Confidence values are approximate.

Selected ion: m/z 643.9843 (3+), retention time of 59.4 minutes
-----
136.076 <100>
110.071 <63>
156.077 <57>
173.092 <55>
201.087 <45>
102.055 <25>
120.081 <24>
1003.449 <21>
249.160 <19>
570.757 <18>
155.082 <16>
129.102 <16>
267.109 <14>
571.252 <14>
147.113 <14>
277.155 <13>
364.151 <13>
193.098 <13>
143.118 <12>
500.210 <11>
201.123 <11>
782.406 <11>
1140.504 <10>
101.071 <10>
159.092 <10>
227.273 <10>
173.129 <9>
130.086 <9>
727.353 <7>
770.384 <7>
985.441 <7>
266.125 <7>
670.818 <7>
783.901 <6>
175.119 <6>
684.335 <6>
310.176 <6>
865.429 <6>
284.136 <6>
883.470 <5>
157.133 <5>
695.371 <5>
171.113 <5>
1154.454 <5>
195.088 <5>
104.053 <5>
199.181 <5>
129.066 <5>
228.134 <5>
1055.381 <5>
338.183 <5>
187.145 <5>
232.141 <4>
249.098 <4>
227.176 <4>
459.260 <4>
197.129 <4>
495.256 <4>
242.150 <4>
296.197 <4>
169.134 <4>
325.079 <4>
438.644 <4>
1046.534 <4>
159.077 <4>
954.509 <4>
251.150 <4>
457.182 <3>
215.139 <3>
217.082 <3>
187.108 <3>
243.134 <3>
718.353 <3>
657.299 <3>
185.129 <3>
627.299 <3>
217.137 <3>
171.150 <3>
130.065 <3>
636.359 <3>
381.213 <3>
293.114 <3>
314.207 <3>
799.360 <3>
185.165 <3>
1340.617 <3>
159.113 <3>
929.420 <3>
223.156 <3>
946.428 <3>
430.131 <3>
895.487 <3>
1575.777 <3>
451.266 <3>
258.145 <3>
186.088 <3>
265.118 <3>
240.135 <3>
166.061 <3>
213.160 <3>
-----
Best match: AEYLLSLHGFDLASEQH [0.99]
Mods: none; Formula: C87H128N22O28; Precursor mass error: +2.2 ppm; Share of listed intensity explained: 71%; Bond coverage: 14 of 16; Termini: one end was not made by the enzyme; Stretches of unproven order: A1-E2, S14-E15
Marked peaks: 136.076 (immonium Y) | 110.071 (immonium H) | 156.077 (y1) | 173.092 (a2) | 201.087 (b2) | 102.055 (immonium E) | 120.081 (immonium F) | 1003.449 (y9) | 249.160 (internal YL-CO) | 570.757 (y10^2) | 267.109 (y2-NH3) | 571.252 (y5) | 277.155 (internal YL) | 364.151 (b3) | 500.210 (y4) | 201.123 (internal LS) | 1140.504 (y10) | 101.071 (immonium Q) | 173.129 (internal LS-CO) | 727.353 (y13^2) | 985.441 (y9-H2O) | 266.125 (y2-H2O) | 670.818 (y12^2) | 783.901 (y14^2) | 684.335 (y6) | 865.429 (y15^2) | 284.136 (y2) | 157.133 (internal LA-CO) | 195.088 (internal HG) | 199.181 (internal LL-CO) | 338.183 (internal SLH) | 227.176 (internal LL) | 296.197 (internal LLS-H2O) | 159.077 (internal AS) | 251.150 (internal LH) | 457.182 (internal HGFD) | 217.082 (internal SE) | 718.353 (y13-H2O^2) | 185.129 (internal LA) | 627.299 (y11^2) | 293.114 (internal EY) | 314.207 (internal LLS) | 799.360 (y7) | 1340.617 (y12) | 223.156 (internal LH-CO) | 946.428 (y8) | 451.266 (internal LSLH) | 265.118 (internal EY-CO)

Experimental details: Proteolytic enzyme: trypsin. Fragmentation by HCD.